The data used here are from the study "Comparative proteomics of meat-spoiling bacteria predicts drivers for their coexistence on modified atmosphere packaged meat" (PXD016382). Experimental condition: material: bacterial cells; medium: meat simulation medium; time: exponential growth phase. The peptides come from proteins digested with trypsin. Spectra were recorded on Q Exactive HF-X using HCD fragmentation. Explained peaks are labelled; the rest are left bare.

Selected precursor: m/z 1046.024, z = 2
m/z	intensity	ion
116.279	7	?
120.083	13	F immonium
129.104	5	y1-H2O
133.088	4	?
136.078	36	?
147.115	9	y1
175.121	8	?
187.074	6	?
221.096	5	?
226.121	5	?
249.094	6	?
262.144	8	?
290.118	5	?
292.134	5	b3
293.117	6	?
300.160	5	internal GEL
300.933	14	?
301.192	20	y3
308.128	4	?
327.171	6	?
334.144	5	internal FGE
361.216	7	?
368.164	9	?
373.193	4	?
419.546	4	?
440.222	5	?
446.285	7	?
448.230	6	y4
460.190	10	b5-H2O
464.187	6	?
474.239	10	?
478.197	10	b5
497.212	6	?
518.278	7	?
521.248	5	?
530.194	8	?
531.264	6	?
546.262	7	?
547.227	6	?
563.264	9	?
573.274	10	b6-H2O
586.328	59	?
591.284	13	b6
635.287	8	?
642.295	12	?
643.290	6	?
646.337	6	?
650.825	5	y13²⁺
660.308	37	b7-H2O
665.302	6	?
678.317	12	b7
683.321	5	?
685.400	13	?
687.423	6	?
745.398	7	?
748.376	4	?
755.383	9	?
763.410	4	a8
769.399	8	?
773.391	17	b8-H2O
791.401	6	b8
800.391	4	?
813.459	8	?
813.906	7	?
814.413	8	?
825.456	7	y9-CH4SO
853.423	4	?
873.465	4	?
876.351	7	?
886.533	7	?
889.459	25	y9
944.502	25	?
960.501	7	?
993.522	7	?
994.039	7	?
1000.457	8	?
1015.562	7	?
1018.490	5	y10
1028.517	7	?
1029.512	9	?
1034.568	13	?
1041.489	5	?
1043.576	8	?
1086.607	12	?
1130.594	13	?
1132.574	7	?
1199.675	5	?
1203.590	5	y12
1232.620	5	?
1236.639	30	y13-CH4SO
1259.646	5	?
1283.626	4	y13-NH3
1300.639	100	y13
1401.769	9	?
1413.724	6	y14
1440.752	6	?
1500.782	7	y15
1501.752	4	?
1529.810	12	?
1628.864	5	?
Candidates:
  SGFGELSIPANEPGSSIM[+15.9949]PGK [0.99]
Modifications: oxidation on M18; Calculated monoisotopic mass: 2089.9990 Da; Bond coverage: 11 of 20; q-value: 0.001; Protein: Fumarate hydratase class II (fumC, A0A2X0QJE4); Position in protein: 298-318; Species: Brochothrix thermosphacta; Order not shown by the fragments: S1-F3, G4-E5, A10-N11, P13-I17, P19-G20
Probably mixed in: M[+15.9949]TSQVQSDIAEAQQIAVTR (2+, m/z 1046.54): y1 175.121; b2 249.094; b4 464.187; y6 687.423; y9 1015.562; y10 1086.607; y14 1529.810